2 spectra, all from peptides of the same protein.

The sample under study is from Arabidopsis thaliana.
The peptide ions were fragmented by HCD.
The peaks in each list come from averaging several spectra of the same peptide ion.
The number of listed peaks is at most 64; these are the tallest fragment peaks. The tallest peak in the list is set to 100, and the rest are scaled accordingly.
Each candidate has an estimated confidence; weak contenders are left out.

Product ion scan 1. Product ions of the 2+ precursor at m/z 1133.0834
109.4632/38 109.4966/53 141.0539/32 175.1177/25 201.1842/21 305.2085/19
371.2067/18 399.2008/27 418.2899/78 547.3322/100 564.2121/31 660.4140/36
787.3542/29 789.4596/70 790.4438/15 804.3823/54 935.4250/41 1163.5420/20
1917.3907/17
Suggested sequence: [+304.2054]-LELELAEVEMPGLMAC[+57.0215]R
Confidence: 0.99
Could also be: nothing close
Assignments:
109.4632/38(?) 109.4966/53(?) 141.0539/32(?) 175.1177/25(y1) 201.1842/21(?) 305.2085/19(tag ion)
371.2067/18(?) 399.2008/27(int. MPGL) 418.2899/78(b1) 547.3322/100(b2) 564.2121/31(?) 660.4140/36(b3)
787.3542/29(y7-NH3) 789.4596/70(b4) 790.4438/15(?) 804.3823/54(y7) 935.4250/41(y8) 1163.5420/20(y10)
1917.3907/17(?)

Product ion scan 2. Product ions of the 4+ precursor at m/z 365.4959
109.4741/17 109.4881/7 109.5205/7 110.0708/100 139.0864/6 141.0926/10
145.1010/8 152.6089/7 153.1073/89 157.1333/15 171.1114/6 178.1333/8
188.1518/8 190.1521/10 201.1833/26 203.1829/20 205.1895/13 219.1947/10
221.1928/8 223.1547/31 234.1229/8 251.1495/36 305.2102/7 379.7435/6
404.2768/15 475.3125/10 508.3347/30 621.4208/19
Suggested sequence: [+304.2054]-VALLHLGK[+304.2054]
Confidence: 0.99
Could also be: nothing close
Assignments:
109.4741/17(?) 109.4881/7(?) 109.5205/7(?) 110.0708/100(imm. H) 139.0864/6(?) 141.0926/10(?)
145.1010/8(?) 152.6089/7(?) 153.1073/89(?) 157.1333/15(?) 171.1114/6(?) 178.1333/8(?)
188.1518/8(?) 190.1521/10(?) 201.1833/26(?) 203.1829/20(?) 205.1895/13(?) 219.1947/10(?)
221.1928/8(?) 223.1547/31(?) 234.1229/8(?) 251.1495/36(?) 305.2102/7(tag ion) 379.7435/6(y4 2+)
404.2768/15(b1) 475.3125/10(b2) 508.3347/30(y2) 621.4208/19(y3)

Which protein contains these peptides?
Adenosylhomocysteinase 1 (SAHH1, O23255).

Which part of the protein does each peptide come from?
LELELAEVEMPGLMACR (27-43), VALLHLGK (447-454).

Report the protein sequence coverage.
covered=25; length=485 residues; coverage=5%